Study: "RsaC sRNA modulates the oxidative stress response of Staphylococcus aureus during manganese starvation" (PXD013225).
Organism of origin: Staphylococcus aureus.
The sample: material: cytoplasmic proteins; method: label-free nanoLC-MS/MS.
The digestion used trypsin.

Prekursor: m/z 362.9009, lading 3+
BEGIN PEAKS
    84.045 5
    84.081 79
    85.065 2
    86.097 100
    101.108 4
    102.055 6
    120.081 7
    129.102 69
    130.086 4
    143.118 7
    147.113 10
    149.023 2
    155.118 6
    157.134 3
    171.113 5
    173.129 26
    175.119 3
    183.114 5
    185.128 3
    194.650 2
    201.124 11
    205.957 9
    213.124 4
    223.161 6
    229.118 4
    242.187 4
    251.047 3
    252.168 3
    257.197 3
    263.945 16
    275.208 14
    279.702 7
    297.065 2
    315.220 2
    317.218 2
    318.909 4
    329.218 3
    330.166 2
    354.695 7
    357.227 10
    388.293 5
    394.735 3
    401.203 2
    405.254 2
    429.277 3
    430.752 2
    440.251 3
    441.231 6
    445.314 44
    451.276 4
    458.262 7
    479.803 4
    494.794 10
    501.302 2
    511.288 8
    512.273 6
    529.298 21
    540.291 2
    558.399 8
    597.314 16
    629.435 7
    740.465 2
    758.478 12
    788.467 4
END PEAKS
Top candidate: KTVEALGLKK (0.99)
Precursor mass error: +0.0 ppm
Bonds covered: 9 of 9
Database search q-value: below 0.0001
Measured neutral mass: 1085.681 Da
Stretches of unproven order: none
Fragment matches:
BEGIN PEAKS
    84.045 5 [immonium E-H2O]
    84.081 79 [immonium K-NH3]
    85.065 2 [?]
    86.097 100 [immonium L/I]
    101.108 4 [a_1]
    102.055 6 [immonium E]
    120.081 7 [?]
    129.102 69 [y_1-H2O]
    130.086 4 [y_1-NH3]
    143.118 7 [int LG-CO]
    147.113 10 [y_1]
    149.023 2 [?]
    155.118 6 [?]
    157.134 3 [int AL-CO]
    171.113 5 [int LG]
    173.129 26 [int TV-CO]
    175.119 3 [?]
    183.114 5 [int TV-H2O]
    185.128 3 [int AL]
    194.650 2 [y_3²⁺]
    201.124 11 [int TV]
    205.957 9 [?]
    213.124 4 [b_2-NH3]
    223.161 6 [y_4²⁺]
    229.118 4 [int VE]
    242.187 4 [int LK]
    251.047 3 [?]
    252.168 3 [?]
    257.197 3 [y_2-H2O]
    263.945 16 [?]
    275.208 14 [y_2]
    279.702 7 [y_5²⁺]
    297.065 2 [?]
    315.220 2 [y_6²⁺]
    317.218 2 [?]
    318.909 4 [?]
    329.218 3 [b_3]
    330.166 2 [int TVE]
    354.695 7 [?]
    357.227 10 [precursor-NH3³⁺]
    388.293 5 [y_3]
    394.735 3 [?]
    401.203 2 [int TVEA]
    405.254 2 [?]
    429.277 3 [y_8²⁺]
    430.752 2 [?]
    440.251 3 [b_4-H2O]
    441.231 6 [b_4-NH3]
    445.314 44 [y_4]
    451.276 4 [?]
    458.262 7 [b_4]
    479.803 4 [y_9²⁺]
    494.794 10 [?]
    501.302 2 [a_5]
    511.288 8 [b_5-H2O]
    512.273 6 [b_5-NH3]
    529.298 21 [b_5]
    540.291 2 [?]
    558.399 8 [y_5]
    597.314 16 [?]
    629.435 7 [y_6]
    740.465 2 [y_7-H2O]
    758.478 12 [y_7]
    788.467 4 [?]
END PEAKS